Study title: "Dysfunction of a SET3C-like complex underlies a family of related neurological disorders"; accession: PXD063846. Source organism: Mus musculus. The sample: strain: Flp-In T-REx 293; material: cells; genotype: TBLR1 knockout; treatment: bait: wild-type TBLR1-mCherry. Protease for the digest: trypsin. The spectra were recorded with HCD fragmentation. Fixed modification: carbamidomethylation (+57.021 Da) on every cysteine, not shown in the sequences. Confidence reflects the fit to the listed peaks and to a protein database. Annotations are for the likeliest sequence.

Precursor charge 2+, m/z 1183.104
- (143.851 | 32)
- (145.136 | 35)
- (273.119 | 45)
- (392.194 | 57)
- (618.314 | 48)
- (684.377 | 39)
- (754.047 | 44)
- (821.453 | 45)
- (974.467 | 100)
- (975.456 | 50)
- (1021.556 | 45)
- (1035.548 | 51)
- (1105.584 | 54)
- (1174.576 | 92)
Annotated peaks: -
Putative peptide: none found